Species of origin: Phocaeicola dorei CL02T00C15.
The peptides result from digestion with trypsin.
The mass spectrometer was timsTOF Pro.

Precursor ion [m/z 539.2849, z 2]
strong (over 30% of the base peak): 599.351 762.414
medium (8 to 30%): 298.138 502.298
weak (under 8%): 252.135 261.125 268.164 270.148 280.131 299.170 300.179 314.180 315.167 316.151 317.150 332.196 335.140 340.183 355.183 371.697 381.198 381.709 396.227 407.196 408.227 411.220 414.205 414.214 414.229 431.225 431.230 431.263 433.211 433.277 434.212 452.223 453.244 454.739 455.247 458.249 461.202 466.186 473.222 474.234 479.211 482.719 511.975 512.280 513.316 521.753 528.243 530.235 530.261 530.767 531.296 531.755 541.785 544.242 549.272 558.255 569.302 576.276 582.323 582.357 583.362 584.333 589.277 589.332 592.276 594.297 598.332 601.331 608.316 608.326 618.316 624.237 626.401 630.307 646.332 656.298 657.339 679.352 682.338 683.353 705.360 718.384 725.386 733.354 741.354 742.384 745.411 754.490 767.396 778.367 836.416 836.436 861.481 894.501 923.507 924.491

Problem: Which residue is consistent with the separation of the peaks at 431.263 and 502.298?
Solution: That is a gap of 71.035, so it matches alanine (A) (residue mass 71.037).

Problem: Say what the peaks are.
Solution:
m/z 332.196: y3 +QGK
m/z 431.263: y4 +V
m/z 502.298: y5 +A
m/z 599.351: y6 +P
m/z 300.179: y6(2+)
m/z 762.414: y7 +Y
m/z 381.709: y7(2+)
m/z 861.481: y8 +V
m/z 316.151: b3 +ESV
m/z 479.211: b4 +Y
m/z 576.276: b5 +P
m/z 314.180: y3-H2O
m/z 315.167: y3-NH3
m/z 414.229: y4-NH3
m/z 582.323: y6-NH3
m/z 298.138: b3-H2O
m/z 461.202: b4-H2O
m/z 558.255: b5-H2O
m/z 530.767: parent-NH3(2+)
m/z 261.125: int YP
m/z 268.164: int PAV
m/z 299.170: int AVQ
m/z 431.230: int VYPA
m/z 453.244: int PAVQG

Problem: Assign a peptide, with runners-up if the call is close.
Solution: ESVYPAVQGK, secure, 99%

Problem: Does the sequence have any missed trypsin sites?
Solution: Missed sites: 0.